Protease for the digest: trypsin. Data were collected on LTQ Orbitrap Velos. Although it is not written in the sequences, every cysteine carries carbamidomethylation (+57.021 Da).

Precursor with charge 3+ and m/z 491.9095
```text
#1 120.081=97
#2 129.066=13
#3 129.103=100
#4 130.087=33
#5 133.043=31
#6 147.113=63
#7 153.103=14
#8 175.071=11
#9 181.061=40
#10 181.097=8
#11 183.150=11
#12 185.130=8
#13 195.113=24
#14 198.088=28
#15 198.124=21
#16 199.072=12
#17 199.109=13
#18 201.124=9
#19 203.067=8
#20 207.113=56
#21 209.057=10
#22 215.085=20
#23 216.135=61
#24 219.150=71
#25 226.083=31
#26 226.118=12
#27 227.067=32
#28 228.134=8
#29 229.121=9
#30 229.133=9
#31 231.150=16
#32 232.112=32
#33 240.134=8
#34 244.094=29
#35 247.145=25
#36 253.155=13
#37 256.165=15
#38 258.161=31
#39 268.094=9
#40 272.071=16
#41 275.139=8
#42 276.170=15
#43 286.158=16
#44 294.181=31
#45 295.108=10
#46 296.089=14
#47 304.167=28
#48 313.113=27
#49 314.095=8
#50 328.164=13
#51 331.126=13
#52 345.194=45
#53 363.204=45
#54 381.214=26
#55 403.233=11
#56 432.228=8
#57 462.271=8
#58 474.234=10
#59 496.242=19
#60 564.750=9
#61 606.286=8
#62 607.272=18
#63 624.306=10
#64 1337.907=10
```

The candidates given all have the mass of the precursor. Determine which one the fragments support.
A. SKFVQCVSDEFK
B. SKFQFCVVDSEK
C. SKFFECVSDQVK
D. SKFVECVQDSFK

The answer is SKFVECVQDSFK, option D. b and y ions matched to peaks: 5 for A, 3 for B, 3 for C and 8 for D.

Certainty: 99%
Peaks accounted for: 129.103 (y1-H2O), 120.081 (imm(F)), 147.113 (y1), 216.135 (b2), 363.204 (b3), 345.194 (b3-H2O), 130.087 (y1-NH3), 133.043 (imm(C(cam))), 294.181 (y2), 313.113 (internal QDS-H2O), 381.214 (y3), 198.124 (b2-H2O), 496.242 (y4), 607.272 (y5-NH3), 276.170 (y2-H2O), 199.109 (b2-NH3), 331.126 (internal QDS), 624.306 (y5), 462.271 (b4), 606.286 (y5-H2O)